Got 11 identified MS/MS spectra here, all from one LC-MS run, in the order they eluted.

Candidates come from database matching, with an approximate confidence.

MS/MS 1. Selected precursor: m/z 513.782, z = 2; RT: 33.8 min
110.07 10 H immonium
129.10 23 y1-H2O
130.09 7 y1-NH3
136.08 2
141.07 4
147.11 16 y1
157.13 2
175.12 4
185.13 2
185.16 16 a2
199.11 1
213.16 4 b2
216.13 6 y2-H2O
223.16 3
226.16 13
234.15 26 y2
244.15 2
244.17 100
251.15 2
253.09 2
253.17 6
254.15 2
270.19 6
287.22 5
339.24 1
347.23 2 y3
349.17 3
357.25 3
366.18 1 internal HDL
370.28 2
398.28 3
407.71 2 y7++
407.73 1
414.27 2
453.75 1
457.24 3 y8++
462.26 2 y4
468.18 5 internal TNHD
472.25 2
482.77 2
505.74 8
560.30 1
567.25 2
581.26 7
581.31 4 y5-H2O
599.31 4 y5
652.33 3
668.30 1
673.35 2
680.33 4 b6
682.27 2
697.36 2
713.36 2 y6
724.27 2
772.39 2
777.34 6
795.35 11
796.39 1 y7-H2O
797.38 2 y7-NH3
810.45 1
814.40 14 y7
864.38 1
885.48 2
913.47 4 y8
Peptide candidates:
  IVTNHDLSK	0.99
Backbone bonds with an ion: 8 of 8
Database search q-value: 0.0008
Precursor neutral mass: 1025.549 Da

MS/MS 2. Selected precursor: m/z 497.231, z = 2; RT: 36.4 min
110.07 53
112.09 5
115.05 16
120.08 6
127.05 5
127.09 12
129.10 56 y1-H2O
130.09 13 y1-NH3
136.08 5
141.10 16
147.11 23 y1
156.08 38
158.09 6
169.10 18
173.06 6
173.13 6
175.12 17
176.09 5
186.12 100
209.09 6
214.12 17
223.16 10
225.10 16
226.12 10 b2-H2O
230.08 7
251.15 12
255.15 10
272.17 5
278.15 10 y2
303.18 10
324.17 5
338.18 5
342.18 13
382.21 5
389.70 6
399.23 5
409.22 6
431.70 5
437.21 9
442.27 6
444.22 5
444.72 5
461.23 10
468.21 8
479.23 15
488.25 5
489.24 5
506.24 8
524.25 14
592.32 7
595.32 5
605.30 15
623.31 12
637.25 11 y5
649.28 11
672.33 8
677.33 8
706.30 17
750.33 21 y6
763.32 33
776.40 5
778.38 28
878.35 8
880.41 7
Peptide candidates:
  DKLDDEMK	0.90
Backbone bonds with an ion: 4 of 7
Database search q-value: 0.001
Precursor neutral mass: 992.447 Da

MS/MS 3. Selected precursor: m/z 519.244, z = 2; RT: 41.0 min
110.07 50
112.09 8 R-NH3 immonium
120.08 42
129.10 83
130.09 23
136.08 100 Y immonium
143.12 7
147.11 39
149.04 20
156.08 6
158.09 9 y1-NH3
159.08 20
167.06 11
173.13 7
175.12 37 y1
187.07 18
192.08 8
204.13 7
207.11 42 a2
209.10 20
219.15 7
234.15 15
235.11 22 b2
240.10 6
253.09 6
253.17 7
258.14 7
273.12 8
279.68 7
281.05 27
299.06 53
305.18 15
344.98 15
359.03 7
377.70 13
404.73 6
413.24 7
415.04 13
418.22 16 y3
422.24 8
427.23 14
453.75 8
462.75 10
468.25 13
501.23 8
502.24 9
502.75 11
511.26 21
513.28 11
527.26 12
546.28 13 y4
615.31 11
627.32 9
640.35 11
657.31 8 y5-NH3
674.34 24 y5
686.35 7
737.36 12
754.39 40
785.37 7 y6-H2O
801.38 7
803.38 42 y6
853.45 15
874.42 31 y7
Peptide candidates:
  YAEQQGWR	0.99
Backbone bonds with an ion: 6 of 7
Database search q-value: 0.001
Precursor neutral mass: 1036.473 Da

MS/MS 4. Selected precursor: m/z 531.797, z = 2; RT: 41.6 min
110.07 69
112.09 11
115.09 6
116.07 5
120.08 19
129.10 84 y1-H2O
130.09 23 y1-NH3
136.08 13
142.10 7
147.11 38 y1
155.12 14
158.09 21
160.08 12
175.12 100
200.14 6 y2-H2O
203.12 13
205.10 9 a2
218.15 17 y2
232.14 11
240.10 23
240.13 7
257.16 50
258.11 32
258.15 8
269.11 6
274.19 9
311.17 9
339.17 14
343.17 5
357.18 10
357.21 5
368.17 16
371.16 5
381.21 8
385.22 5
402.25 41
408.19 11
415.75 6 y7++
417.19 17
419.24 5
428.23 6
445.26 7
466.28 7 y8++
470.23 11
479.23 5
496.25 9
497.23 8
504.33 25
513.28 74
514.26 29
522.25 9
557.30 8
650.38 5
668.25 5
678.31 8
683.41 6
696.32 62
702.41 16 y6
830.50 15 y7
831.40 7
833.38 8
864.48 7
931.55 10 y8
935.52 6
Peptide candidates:
  MTKEELLAK	0.90
Backbone bonds with an ion: 5 of 8
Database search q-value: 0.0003
Precursor neutral mass: 1061.579 Da

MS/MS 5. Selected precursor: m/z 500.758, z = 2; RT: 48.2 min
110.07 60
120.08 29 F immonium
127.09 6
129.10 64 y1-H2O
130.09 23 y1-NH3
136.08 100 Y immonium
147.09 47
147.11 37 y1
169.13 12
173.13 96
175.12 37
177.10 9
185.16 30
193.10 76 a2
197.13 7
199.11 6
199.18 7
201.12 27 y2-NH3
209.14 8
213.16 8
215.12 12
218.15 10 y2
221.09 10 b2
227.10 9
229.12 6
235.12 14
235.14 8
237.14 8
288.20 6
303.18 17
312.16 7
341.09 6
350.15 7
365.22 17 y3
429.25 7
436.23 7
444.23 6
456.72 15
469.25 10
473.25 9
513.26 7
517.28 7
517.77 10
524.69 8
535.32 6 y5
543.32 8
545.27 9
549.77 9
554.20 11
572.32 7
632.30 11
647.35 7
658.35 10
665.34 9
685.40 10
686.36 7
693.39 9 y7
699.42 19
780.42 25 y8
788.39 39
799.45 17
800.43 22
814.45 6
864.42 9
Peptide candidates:
  GYSGTAVFAK	0.99
Backbone bonds with an ion: 6 of 9
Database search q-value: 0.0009
Precursor neutral mass: 999.501 Da

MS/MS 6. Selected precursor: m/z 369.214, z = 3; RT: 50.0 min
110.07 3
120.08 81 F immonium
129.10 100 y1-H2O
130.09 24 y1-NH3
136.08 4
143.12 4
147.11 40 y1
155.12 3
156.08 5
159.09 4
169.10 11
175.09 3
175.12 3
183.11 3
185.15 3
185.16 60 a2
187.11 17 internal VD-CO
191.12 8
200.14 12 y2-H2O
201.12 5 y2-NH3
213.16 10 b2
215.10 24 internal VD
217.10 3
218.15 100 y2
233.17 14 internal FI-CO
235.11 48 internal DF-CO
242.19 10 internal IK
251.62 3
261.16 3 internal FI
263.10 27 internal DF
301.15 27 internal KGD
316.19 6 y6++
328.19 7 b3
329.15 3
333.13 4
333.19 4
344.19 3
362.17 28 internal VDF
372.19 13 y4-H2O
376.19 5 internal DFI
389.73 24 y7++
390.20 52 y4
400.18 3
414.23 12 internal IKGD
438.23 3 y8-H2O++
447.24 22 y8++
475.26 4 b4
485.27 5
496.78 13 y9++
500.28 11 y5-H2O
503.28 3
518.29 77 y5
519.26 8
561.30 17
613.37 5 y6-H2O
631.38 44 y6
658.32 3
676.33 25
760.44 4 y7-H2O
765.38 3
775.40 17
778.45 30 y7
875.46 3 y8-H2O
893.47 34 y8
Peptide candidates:
  IVDFIKGDAK	0.99
Backbone bonds with an ion: 8 of 9
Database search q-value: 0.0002
Precursor neutral mass: 1104.620 Da

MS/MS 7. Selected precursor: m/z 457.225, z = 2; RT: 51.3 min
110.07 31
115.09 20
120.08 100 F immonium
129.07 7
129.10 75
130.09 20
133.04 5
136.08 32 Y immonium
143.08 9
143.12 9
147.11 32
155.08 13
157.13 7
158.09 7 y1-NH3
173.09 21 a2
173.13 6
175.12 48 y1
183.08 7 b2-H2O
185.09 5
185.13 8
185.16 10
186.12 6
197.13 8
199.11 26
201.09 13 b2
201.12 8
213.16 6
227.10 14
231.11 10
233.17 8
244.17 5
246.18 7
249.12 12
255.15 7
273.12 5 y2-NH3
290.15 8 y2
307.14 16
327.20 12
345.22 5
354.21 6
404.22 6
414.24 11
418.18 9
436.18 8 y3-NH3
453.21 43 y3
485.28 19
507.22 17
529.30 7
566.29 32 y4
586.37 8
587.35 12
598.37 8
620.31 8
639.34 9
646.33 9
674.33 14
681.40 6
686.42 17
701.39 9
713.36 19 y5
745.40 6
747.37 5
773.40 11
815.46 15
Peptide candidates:
  EAFLYDR	0.99
Backbone bonds with an ion: 5 of 6
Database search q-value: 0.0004
Precursor neutral mass: 912.435 Da

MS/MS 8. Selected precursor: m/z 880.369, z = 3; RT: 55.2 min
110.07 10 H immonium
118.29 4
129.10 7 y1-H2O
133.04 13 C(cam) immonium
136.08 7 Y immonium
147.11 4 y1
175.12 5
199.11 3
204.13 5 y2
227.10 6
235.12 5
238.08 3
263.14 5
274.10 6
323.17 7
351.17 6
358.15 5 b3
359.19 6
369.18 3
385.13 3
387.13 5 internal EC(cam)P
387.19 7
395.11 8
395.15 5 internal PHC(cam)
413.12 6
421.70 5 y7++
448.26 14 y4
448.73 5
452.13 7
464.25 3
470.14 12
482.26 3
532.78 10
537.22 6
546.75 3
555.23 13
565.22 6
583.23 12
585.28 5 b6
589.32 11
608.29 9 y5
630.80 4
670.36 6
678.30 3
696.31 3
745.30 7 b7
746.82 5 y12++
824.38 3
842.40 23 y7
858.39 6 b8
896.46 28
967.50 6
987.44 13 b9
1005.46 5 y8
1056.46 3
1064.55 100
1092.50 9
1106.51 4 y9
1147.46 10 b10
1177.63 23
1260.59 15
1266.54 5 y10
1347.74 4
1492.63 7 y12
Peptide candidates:
  YGHGGLC(cam)LEC(cam)PEC(cam)TYPHC(cam)PFGK	0.99
Backbone bonds with an ion: 14 of 21
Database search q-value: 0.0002
Precursor neutral mass: 2638.085 Da

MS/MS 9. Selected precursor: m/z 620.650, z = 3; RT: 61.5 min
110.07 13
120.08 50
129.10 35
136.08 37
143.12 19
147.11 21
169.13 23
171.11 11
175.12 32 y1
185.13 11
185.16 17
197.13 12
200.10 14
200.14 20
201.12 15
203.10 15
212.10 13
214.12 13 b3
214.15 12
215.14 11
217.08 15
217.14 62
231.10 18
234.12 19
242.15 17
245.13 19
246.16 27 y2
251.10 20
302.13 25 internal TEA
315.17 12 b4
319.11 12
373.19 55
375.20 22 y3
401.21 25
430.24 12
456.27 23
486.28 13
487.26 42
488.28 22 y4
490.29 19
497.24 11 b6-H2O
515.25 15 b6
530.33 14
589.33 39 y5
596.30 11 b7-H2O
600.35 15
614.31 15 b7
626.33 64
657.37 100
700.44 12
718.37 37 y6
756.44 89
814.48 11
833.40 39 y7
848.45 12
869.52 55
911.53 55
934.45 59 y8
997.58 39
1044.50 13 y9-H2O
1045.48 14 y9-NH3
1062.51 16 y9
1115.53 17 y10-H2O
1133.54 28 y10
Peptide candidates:
  GGVTEAVIAQTDETLEAR	0.99
Backbone bonds with an ion: 14 of 17
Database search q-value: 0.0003
Precursor neutral mass: 1858.928 Da
Likely co-fragmented peptide: MIQIVGIGPGTR/2 at m/z 621.36, with 245.13 b2, 373.19 b3, 430.24 y4, 486.28 b4, 487.26 y5, 600.35 y6, 657.37 y7, 756.44 y8, 869.52 y9, 997.58 y10

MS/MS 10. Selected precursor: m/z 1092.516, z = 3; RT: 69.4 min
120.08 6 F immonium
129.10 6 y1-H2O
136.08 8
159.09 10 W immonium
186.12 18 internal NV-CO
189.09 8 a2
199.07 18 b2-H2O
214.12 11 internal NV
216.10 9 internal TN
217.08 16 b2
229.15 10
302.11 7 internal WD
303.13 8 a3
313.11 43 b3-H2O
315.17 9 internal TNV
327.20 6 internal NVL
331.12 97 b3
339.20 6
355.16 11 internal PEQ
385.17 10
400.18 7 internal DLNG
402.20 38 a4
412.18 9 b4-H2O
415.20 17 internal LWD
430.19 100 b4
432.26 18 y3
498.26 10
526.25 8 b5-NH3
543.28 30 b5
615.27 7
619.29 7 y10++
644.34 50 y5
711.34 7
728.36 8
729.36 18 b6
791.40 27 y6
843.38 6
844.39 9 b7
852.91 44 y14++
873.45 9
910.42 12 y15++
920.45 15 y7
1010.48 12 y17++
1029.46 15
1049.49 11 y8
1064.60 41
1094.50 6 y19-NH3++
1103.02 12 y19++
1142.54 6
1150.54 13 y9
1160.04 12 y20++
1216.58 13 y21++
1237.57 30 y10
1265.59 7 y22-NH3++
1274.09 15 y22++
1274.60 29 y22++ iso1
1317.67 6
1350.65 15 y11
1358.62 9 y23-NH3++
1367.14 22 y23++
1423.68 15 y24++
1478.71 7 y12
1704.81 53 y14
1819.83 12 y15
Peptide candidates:
  DTNVLWDLNGQTVDPEQLSTEEFPDREK	0.99
Backbone bonds with an ion: 20 of 27
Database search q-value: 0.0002
Precursor neutral mass: 3274.526 Da

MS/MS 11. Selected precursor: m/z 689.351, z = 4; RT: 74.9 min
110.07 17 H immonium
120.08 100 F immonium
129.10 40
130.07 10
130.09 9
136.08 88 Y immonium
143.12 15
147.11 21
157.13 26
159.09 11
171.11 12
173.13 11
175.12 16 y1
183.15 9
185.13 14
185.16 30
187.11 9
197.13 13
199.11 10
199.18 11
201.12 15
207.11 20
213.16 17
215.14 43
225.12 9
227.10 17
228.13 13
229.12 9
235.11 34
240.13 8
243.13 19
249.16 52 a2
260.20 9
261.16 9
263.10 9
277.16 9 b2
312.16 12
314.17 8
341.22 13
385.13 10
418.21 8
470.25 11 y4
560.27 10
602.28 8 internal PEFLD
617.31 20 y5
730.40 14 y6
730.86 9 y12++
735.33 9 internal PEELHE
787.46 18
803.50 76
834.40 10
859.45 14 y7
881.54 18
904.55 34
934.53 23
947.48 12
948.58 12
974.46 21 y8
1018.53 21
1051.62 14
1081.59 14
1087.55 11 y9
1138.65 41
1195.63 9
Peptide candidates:
  YIPEELHEVLAPEFLDELFTHGR	0.90
Backbone bonds with an ion: 9 of 22
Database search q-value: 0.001
Precursor neutral mass: 2753.375 Da

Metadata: The enzyme used for digestion was trypsin. The instrument was Orbitrap Exploris 480, and the fragmentation method was HCD.